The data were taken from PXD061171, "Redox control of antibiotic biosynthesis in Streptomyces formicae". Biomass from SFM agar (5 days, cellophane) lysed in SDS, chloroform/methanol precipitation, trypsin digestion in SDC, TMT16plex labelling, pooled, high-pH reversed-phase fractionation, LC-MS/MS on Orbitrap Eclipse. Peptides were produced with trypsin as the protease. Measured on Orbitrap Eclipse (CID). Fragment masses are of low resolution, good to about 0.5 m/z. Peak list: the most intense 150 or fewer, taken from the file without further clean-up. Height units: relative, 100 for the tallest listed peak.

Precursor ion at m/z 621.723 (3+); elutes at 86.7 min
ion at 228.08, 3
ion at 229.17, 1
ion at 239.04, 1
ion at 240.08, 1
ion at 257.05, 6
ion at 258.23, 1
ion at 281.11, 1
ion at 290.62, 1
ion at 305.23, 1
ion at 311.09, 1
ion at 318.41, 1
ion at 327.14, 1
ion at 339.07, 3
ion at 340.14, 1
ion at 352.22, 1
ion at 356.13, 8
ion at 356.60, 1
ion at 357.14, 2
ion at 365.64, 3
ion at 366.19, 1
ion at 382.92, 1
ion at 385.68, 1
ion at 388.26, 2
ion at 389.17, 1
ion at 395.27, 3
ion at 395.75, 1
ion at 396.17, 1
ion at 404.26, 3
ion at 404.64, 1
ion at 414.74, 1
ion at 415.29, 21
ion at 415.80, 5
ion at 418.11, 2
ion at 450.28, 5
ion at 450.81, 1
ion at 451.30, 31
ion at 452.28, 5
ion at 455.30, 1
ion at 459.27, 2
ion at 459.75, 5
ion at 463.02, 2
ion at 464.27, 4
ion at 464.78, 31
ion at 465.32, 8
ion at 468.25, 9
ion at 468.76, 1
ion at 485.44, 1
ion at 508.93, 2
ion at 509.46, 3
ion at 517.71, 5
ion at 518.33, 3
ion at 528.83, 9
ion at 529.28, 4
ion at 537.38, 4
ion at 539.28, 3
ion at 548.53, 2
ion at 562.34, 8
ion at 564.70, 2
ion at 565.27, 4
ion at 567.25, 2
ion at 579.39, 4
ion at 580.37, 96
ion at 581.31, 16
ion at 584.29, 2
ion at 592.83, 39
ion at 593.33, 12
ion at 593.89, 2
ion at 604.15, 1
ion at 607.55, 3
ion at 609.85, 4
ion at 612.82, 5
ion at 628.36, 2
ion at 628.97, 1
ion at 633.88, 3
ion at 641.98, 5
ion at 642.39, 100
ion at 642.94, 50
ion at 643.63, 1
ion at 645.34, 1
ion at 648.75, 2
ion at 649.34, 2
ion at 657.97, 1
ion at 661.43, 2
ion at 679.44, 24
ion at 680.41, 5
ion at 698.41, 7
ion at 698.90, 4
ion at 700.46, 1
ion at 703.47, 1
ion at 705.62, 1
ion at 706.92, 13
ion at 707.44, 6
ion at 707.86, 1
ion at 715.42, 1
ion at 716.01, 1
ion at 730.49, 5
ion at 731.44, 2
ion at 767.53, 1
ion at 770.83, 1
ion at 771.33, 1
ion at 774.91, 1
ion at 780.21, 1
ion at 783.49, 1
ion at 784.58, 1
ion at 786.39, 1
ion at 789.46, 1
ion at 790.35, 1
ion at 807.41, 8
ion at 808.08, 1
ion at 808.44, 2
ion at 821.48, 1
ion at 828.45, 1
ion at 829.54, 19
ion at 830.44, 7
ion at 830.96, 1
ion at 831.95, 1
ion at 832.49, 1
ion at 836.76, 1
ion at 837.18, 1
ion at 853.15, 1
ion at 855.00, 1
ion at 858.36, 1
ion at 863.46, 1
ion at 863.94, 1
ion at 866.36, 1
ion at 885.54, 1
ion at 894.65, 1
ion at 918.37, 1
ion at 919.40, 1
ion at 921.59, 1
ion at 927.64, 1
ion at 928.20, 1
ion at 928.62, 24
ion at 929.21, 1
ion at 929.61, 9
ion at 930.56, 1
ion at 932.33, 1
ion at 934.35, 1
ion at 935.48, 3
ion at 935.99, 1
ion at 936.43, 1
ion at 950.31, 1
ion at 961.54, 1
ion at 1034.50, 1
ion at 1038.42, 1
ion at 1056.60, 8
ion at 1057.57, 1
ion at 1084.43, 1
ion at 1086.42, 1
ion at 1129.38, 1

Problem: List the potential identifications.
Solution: (tmtpro)-IAQLVVQQVEK(tmtpro) [99%]

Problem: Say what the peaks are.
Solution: 404.26: y4++, 415.29: b5++, 451.30: y1+, 452.28: y1+ isotope, 464.78: b6++, 468.25: y5++, 528.83: b7++, 562.34: y2-H2O+, 567.25: y7++, 580.37: y2+, 581.31: y2+ isotope, 592.83: b8++, 642.39: b9++, 661.43: y3-H2O+, 679.44: y3+, 680.41: y3+ isotope, 706.92: b10++, 730.49: b4+, 731.44: b4+ isotope, 807.41: y4+, 829.54: b5+, 830.44: b5+ isotope, 928.62: b6+, 935.48: y5+, 1056.60: b7+, 1057.57: b7+ isotope

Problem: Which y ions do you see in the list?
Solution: y1, y2, y3, y4, y5 and y7.